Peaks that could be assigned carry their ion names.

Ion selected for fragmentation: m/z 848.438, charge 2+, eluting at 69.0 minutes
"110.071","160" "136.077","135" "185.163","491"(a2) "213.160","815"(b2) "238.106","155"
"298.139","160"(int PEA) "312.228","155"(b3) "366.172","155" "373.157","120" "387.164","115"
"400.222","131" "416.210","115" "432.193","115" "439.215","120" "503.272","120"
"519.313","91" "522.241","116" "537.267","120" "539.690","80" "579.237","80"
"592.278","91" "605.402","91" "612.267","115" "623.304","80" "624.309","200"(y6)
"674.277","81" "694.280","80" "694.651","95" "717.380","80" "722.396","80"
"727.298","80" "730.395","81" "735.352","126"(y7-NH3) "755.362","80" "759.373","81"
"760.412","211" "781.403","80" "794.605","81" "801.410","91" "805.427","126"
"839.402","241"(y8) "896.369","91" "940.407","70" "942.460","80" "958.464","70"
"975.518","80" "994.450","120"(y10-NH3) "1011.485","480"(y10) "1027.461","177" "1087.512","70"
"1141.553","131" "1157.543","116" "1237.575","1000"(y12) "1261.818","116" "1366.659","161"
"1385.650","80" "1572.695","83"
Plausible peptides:
1) VLVFPEATSQSFGTGR (prob. 0.90)
Mods: none
Theoretical neutral mass: 1694.8628 Da
Bonds covered: 6 of 15
Species: Corynebacterium glutamicum
Order not fixed by the main ion series: V1-L2, P5-E6, A7-T8, S9-Q10, S11-R16

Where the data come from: The biological material was derived from Corynebacterium glutamicum ATCC 13032. Sample conditions: strain: ATCC 13032; genotype: wild type; material: cells; medium: glucose minimal medium; time: late exponential phase; treatment: regular iron; dose: 36 µM iron. The proteins underwent trypsin digestion. The instrument in this experiment was TripleTOF 6600.